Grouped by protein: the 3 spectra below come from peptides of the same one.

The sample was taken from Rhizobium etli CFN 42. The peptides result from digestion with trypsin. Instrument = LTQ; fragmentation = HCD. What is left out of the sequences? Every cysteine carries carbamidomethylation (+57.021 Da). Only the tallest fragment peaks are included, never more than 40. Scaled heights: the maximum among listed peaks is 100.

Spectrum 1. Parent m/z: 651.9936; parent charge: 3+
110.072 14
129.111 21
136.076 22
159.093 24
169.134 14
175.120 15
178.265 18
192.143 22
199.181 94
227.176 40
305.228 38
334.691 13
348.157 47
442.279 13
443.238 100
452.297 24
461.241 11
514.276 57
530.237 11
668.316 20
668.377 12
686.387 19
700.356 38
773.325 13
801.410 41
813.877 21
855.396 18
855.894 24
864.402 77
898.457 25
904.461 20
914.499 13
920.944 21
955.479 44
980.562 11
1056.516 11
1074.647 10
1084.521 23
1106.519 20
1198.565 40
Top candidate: ILTSGFHNEGPTWAPNGR - very strong
Assigned peaks: y1 +R at 175.120, y4 +PNG at 443.238, y5 +A at 514.276, y6 +W at 700.356, y7 +T at 801.410, y8 +P at 898.457, y9 +G at 955.479, y10 +E at 1084.521, y11 +N at 1198.565, y12^2+ +H at 668.316, y15^2+ +SGF at 813.877, y16^2+ +T at 864.402, y17^2+ +L at 920.944, b2 +IL at 227.176, b10 at 1056.516, y16-H2O^2+ at 855.396, y16-NH3^2+ at 855.894, a2 at 199.181, Imm-H at 110.072, Imm-W at 159.093

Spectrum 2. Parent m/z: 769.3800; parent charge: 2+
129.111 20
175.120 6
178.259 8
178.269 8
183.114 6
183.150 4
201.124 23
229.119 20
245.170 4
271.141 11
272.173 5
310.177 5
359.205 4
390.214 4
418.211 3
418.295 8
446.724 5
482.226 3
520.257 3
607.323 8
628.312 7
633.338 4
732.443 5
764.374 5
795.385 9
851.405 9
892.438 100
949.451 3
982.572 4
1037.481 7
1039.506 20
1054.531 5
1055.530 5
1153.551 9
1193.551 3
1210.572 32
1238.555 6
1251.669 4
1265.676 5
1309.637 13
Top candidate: EVVGNFPGMTFSPR - very strong
Assigned peaks: y1 +R at 175.120, y2 +P at 272.173, y3 +S at 359.205, y5 +TF at 607.323, y7 +GM at 795.385, y8 +P at 892.438, y8^2+ at 446.724, y9 +F at 1039.506, y9^2+ at 520.257, y10 +N at 1153.551, y11 +G at 1210.572, y12 +V at 1309.637, b2 +EV at 229.119, y11-NH3 at 1193.551, b3-H2O at 310.177, b5-NH3 at 482.226, b6-H2O at 628.312, a2 at 201.124, int VGN at 271.141, int VGNF at 418.211
Probable second peptide in the scan: DLAGGSWSAFDAAGGR (2+, m/z 769.36): y8 at 764.374, y9 at 851.405, y10 at 1037.481, y13 at 1238.555

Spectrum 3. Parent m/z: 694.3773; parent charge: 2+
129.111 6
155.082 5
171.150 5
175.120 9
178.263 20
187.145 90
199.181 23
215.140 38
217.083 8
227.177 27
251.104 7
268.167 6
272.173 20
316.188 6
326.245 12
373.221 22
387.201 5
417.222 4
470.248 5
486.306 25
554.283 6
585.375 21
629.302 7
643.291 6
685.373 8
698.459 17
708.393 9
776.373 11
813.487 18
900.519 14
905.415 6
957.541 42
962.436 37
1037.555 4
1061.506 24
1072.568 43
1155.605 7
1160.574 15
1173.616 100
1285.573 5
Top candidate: TLTDGSDLVLTPR - very strong
Assigned peaks: y1 +R at 175.120, y2 +P at 272.173, y3 +T at 373.221, y4 +L at 486.306, y5 +V at 585.375, y6 +L at 698.459, y7 +D at 813.487, y8 +S at 900.519, y9 +G at 957.541, y10 +D at 1072.568, y11 +T at 1173.616, b2 +TL at 215.140, b3 +T at 316.188, y11-H2O at 1155.605, a2 at 187.145, precursor-H2O^2+ at 685.373, int TD at 217.083
Probable second peptide in the scan: LIVVGEFGGQPDR (2+, m/z 693.87): b2 at 227.177, b3 at 326.245, y3 at 387.201, y6 at 629.302, y7 at 776.373, y8 at 905.415, y9 at 962.436, y10 at 1061.506, y11 at 1160.574

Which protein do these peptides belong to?
Tol-Pal system protein TolB (tolB, Q2K4L8).

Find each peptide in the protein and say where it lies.
TLTDGSDLVLTPR (198-210), EVVGNFPGMTFSPR (241-254), ILTSGFHNEGPTWAPNGR (374-391).

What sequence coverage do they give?
The covered part amounts to 45 of 436 residues (10%).